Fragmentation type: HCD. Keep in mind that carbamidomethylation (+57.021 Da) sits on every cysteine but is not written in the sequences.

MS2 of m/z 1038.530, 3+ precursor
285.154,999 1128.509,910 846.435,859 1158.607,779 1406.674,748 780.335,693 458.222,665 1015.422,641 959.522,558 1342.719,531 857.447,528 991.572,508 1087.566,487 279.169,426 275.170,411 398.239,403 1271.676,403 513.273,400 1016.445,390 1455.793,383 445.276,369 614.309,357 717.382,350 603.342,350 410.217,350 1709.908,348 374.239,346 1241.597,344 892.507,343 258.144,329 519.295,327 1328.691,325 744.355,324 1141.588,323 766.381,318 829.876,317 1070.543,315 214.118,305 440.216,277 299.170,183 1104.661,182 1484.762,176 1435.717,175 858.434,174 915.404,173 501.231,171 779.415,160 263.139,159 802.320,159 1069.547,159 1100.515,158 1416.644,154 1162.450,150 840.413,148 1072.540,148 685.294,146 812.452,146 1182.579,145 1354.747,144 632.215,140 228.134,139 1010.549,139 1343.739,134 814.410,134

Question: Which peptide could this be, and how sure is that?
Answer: VNAISSGDLPCMENAVLALAQIENSAAVQK
Assignment confidence: high, 99%
Could also be: none found

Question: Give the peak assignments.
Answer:
y2	275.170
y3	374.239
y4	445.276
y6	603.342
y7	717.382
y8	846.435
y9	959.522
y10	1087.566
y11	1158.607
y12	1271.676
y13	1342.719
y14	1455.793
b2	214.118
b3	285.154
b4	398.239
b8	744.355
b9	857.447
y2-NH3	258.144
y10-H2O	1069.547
y10-NH3	1070.543
y11-NH3	1141.588
y27-NH3^2	1406.674
b9-NH3	840.413
int(VQ)	228.134
int(NAI)	299.170
int(PCMEN)	632.215

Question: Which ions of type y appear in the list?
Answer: y2, y3, y4, y6, y7, y8, y9, y10, y11, y12, y13 and y14.

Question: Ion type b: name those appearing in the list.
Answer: b2, b3, b4, b8 and b9.

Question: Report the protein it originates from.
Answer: Guanylate-binding protein 1 (GBP1, P32455), residues 301 to 330.